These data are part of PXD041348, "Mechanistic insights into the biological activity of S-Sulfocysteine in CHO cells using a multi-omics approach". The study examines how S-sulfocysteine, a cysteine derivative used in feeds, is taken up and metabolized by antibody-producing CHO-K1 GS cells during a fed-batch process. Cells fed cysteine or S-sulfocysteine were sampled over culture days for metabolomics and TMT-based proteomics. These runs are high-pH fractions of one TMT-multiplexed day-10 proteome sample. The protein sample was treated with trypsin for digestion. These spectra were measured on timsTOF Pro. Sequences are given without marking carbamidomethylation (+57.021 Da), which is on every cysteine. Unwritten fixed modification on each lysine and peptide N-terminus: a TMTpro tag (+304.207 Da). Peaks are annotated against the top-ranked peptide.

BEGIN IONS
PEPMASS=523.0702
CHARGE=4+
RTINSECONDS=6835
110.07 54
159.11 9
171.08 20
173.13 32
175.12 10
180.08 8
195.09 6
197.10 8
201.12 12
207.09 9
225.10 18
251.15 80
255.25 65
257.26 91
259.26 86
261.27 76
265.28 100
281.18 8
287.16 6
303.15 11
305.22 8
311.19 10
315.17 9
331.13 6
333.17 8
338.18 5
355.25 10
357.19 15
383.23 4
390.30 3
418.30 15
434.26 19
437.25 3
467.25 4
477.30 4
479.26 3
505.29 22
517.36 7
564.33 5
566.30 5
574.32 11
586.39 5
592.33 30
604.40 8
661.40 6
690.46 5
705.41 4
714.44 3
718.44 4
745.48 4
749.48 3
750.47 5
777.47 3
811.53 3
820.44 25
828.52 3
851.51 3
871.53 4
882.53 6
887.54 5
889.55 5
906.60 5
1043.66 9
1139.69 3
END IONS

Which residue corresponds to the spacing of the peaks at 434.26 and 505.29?
The spacing comes out at 71.03. That corresponds to alanine (A), residue mass 71.04.

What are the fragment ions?
110.07 is immonium H; 175.12 is y1; 434.26 is b1; 477.30 is a2; 505.29 is b2; 564.33 is a3; 574.32 is b3-H2O; 592.33 is b3; 705.41 is b4; 749.48 is y10++; 820.44 is b5; 828.52 is y12++; 906.60 is y5; 1043.66 is y6

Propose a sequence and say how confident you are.
EASIDILHSIVKR (0.99)